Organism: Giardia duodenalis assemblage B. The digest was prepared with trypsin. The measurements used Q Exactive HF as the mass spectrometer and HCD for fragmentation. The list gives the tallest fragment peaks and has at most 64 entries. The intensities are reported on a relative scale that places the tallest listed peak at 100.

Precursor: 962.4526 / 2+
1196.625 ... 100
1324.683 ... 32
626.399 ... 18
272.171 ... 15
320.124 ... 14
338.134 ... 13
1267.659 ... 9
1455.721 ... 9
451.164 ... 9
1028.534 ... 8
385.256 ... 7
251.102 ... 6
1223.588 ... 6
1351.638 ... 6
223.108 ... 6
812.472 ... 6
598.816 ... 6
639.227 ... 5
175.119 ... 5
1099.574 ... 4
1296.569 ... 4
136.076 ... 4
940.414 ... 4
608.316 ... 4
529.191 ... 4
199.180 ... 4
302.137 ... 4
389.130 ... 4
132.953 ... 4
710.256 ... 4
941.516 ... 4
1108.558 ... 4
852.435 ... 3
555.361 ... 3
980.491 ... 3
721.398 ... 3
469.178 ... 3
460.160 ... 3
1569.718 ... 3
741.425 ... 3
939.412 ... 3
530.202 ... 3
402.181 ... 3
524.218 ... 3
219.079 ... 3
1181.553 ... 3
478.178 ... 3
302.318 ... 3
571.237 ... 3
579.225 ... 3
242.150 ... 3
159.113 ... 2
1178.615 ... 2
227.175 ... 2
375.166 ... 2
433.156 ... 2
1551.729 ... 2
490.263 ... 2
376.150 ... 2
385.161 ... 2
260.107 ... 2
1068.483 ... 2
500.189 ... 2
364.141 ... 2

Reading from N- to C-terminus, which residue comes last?
R (arginine).

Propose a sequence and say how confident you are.
SYSMMGAPASEADAGIIPR
ID confidence: 0.99

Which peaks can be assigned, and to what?
136.076: immonium Y, 175.119: y1+, 199.180: int. II-CO, 219.079: int. SM, 223.108: a2+, 227.175: int. II, 242.150: int. AGI, 251.102: b2+, 260.107: int. MGA, 272.171: y2+, 320.124: b3-H2O+, 338.134: b3+, 385.256: y3+, 451.164: b4-H2O+, 469.178: b4+, 555.361: y5+, 571.237: int. PASEAD, 598.816: y12++, 626.399: y6+, 639.227: b6-H2O+, 741.425: y7+, 1028.534: y10+, 1099.574: y11+, 1178.615: y12-H2O+, 1196.625: y12+, 1267.659: y13+, 1324.683: y14+, 1455.721: y15+

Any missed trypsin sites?
Zero.

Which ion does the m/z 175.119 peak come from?
The peak at m/z 175.119 is the ion y1+, which here means the last residue (R), charge 1+.

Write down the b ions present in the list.
b2, b3 and b4.

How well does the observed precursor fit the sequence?
The deviation from the calculated m/z of 962.4506 is +2.1 ppm.